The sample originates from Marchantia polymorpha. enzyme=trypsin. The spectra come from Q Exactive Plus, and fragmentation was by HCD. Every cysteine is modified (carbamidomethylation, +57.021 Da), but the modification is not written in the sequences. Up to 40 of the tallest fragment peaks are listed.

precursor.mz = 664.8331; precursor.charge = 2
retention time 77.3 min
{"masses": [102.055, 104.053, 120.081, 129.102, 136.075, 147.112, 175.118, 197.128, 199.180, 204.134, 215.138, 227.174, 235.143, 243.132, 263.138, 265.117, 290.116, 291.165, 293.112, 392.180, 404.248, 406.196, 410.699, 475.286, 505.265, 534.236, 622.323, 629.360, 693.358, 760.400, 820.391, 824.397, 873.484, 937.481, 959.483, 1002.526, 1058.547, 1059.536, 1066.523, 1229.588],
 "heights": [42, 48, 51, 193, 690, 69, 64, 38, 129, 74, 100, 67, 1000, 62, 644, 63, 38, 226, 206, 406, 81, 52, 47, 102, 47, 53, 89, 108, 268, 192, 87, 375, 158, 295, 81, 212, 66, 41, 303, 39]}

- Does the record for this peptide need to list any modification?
  Modified: yes (oxidation on M7).

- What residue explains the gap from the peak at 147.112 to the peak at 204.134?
  With a residue mass of 57.021, glycine (G) matches the gap of 57.022.

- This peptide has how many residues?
  12 residues in total.

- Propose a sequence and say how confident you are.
  * VYEIMAM(ox)ALSGK (0.99)

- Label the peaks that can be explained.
  imm E (102.055) | imm M (104.053) | y1-H2O (129.102) | imm Y (136.075) | y1 (147.112) | y2 (204.134) | int EI-CO (215.138) | a2 (235.143) | int EI (243.132) | b2 (263.138) | int YE-CO (265.117) | int AM(ox)A (290.116) | y3 (291.165) | int YE (293.112) | b3 (392.180) | y4 (404.248) | int YEI (406.196) | y5 (475.286) | b4 (505.265) | y6 (622.323) | y7-CH4SO (629.360) | y7 (693.358) | y8-CH4SO (760.400) | y8 (824.397) | y9-CH4SO (873.484) | y9 (937.481) | y10-CH4SO (1002.526) | y10 (1066.523) | y11 (1229.588)